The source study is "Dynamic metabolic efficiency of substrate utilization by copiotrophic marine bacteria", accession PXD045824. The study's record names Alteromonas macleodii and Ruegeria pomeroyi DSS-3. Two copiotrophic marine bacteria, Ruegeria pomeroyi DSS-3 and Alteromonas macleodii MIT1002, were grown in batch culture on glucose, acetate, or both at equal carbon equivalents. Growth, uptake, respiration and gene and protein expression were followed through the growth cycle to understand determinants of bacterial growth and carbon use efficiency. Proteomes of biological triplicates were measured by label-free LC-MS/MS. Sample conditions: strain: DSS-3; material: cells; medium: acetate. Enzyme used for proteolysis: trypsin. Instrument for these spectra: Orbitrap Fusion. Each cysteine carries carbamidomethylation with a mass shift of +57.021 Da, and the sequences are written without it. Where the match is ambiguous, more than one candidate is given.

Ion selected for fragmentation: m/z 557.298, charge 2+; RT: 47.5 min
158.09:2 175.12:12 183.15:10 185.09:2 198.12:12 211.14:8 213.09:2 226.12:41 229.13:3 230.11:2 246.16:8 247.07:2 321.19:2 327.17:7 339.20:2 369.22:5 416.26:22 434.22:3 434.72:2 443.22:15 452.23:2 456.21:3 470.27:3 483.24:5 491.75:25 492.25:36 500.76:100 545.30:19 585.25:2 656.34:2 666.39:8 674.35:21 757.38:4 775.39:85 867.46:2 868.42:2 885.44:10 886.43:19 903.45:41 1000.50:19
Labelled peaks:
y9²⁺ 500.76
y7 775.39
y8 903.45
PQ internal 226.12
y9-NH3²⁺ 492.25
y9-H2O²⁺ 491.75
y4 416.26
y6 674.35
y8-NH3 886.43
y5 545.30
y9 1000.50
y8-H2O²⁺ 443.22
y1 175.12
PQ-CO internal 198.12
a2 183.15
y8-H2O 885.44
b2 211.14
y2 246.16
PQT internal 327.17
y7-H2O 757.38
PQTE internal 456.21
y2-NH3 229.13
y8²⁺ 452.23
y6-H2O 656.34
b3 339.20
b3-H2O 321.19
y1-NH3 158.09
PQTEE internal 585.25
QT internal 230.11
Match: IPQTEEGIAR - almost certain
Mods: none | Calculated monoisotopic mass: 1112.5826 Da | Matched intensity: 93% | Bond coverage: 8 of 9 | Taxon: Ruegeria pomeroyi | Measured neutral mass: 1112.581 Da | Order not fixed by the main ion series: G7-I8